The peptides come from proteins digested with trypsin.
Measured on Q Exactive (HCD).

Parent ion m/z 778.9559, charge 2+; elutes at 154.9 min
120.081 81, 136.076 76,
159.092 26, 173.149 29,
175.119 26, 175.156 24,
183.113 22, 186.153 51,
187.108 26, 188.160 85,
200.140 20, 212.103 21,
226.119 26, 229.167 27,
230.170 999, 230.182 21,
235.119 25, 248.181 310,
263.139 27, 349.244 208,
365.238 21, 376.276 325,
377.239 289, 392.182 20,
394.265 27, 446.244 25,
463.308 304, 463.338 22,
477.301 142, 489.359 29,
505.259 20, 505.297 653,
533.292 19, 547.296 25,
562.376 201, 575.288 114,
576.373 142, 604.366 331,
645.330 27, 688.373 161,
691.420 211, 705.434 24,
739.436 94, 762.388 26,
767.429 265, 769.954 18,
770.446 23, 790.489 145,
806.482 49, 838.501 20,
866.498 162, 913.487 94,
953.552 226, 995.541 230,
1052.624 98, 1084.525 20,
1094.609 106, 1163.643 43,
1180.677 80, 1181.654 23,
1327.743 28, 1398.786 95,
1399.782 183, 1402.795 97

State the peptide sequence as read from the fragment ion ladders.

Charge 2+ and m/z 778.9559 put the neutral mass of the precursor at 1555.897 Da.

y ladder from the C-terminus, baseline water + proton = 19.018:
y1 376.276: +357.258 = K(+229.16)
y2 463.308: +87.032 = S
y3 562.376: +99.068 = V
y4 691.420: +129.044 = E
y5 790.489: +99.069 = V
y6 953.552: +163.063 = Y
y7 1052.624: +99.072 = V
y8 1180.677: +128.053 = Q
Subtracting the last y ion from MH+: 376.23 = F with the terminal +229.16

b ions, from the N-terminus, starting at a proton (1.007):
b1 377.239: +376.232 = F with the terminal +229.16
b2 505.297: +128.058 = Q
b3 604.366: +99.069 = V
b4 767.429: +163.063 = Y
b5 866.498: +99.069 = V
b6 995.541: +129.043 = E
b7 1094.609: +99.068 = V
From: last b ion; to: whole peptide (MH+ - H2O); difference: 444.28 = a gap that fits K(+229.16) + S (order open)

The matched peptide reads (tmt)-FQVYVEVSK(tmt) and has a calculated mass of 1555.902 Da.

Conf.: 99%
Peak assignments: 230.170 is tag ion, 505.297 is b2, 604.366 is b3, 376.276 is y1, 463.308 is y2, 377.239 is b1, 767.429 is b4, 995.541 is b6, 953.552 is y6, 691.420 is y4, 349.244 is a1, 562.376 is y3, 866.498 is b5, 790.489 is y5, 576.373 is a3, 477.301 is a2, 1094.609 is b7, 1052.624 is y7, 739.436 is a4, 120.081 is immonium F, 1180.677 is y8, 136.076 is immonium Y, 263.139 is internal-VY, 187.108 is internal-VS, 770.446 is precursor-17^2+, 392.182 is internal-YVE, 838.501 is a5, 769.954 is precursor-18^2+